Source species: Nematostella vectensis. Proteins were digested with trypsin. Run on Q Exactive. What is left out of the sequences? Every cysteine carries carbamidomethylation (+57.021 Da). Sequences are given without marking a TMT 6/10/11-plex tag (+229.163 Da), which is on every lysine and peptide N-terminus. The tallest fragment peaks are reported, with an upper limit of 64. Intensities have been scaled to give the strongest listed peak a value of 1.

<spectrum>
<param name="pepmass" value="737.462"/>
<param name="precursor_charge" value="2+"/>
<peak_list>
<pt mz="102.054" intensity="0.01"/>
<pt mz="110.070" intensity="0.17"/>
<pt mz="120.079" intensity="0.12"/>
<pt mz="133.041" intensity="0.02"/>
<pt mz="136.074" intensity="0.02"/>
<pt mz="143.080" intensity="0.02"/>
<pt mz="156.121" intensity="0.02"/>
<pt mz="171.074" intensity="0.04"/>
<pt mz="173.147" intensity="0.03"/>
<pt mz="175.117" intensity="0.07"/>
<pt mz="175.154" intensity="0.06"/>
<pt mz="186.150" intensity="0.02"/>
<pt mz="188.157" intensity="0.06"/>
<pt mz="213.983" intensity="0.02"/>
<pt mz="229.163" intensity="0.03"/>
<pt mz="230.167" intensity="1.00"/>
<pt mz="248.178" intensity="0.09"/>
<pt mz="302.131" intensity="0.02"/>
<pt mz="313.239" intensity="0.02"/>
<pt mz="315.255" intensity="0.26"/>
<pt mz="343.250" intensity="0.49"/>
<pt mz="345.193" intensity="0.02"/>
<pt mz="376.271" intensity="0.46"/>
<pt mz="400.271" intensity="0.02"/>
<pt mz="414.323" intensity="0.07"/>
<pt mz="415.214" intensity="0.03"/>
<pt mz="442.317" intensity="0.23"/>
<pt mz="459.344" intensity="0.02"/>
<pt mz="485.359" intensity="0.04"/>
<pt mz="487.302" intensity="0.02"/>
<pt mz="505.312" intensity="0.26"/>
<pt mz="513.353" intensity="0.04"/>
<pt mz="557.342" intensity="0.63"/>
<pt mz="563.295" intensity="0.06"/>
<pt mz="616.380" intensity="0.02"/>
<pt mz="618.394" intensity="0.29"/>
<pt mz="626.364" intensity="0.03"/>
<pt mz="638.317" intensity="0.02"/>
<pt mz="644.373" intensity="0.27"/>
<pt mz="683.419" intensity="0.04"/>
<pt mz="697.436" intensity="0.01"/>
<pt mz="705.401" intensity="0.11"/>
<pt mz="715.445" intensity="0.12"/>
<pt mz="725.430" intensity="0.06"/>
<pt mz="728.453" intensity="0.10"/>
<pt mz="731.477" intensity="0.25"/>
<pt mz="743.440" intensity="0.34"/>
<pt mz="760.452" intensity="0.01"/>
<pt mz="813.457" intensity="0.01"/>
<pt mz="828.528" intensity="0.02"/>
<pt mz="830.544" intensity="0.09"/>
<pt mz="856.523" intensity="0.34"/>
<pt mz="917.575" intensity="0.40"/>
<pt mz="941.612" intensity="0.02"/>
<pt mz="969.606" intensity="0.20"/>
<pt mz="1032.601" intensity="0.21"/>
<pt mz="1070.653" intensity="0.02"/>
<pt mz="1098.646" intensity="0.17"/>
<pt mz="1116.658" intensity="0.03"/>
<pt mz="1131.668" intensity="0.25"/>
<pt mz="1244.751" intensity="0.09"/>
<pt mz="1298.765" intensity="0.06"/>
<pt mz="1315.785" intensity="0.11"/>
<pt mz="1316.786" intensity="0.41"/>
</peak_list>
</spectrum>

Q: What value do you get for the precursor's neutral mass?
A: The m/z less the proton mass (1.00728), all multiplied by 2, is 1472.909 Da.

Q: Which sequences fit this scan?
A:
  LVDSVLLEK - near certain, 99%

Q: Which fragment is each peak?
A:
230.167	tag ion
557.342	b3+
343.250	b1+
376.271	y1+
917.575	y6+
743.440	b5+
856.523	b6+
618.394	y3+
644.373	b4+
315.255	a1+
505.312	y2+
1131.668	y8+
731.477	y4+
442.317	b2+
1032.601	y7+
969.606	b7+
1098.646	b8+
715.445	a5+
728.453	parent-H2O++
830.544	y5+
414.323	a2+
725.430	b5-H2O+
626.364	b4-H2O+
415.214	int. DSVL
302.131	int. VDS
828.528	a6+
487.302	y2-H2O+
941.612	a7+
616.380	a4+
1070.653	a8+
102.054	immonium E

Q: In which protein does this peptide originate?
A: Purple acid phosphatase C-terminal domain-containing protein (NEMVEDRAFT_v1g224141, A7T9E6), residues 114 to 122.

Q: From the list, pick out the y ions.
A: y1, y2, y3, y4, y5, y6, y7 and y8.

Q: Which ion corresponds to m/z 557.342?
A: The ion observed at m/z 557.342 is b3+. It represents the first 3 residues (LVD), charge 1+.